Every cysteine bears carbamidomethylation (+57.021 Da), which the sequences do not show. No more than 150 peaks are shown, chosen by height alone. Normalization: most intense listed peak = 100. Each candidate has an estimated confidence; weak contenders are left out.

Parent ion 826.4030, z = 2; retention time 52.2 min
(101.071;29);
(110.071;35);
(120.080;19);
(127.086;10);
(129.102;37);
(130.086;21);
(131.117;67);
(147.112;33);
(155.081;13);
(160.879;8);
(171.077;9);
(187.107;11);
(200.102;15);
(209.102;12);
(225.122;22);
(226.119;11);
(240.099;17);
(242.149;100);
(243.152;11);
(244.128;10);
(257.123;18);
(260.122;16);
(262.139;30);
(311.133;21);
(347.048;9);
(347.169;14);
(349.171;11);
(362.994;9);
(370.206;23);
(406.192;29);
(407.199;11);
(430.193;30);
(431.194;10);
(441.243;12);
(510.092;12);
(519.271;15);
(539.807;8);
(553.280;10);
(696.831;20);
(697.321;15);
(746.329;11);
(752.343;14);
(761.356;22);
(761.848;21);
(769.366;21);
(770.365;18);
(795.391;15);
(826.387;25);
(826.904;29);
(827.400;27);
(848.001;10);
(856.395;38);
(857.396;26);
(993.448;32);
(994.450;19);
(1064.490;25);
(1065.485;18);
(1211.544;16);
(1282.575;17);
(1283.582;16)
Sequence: LQQAFAHSSYLGSDK (firm, 99%)
Mods: none
Calculated monoisotopic mass: 1650.8002 Da
Explained intensity: 64%
Bonds covered: 12 of 14
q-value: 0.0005
Neutral mass: 1650.791 Da
Interpreted peaks: b2 242.149; y8 856.395; y1-H2O 129.102; immonium H 110.071; y1 147.112; y9 993.448; y2 262.139; y4 406.192; immonium Q 101.071; y8 isotope 857.396; y10 1064.490; b3 370.206; b2-NH3 225.122; y14-NH3++ 761.356; y1-NH3 130.086; y7 769.366; y13-H2O++ 696.831; y9 isotope 994.450; immonium F 120.080; internal QQ 257.123; y7 isotope 770.365; y10 isotope 1065.485; y11 1211.544; y13-NH3++ 697.321; y5 519.271; internal QA 200.102; y7-NH3 752.343; internal QAF 347.169; internal AH 209.102; b4 441.243; y4 isotope 407.199; y3 349.171; b2 isotope 243.152; y2-H2O 244.128

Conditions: Proteolytic enzyme: trypsin. Acquired on Q Exactive with HCD.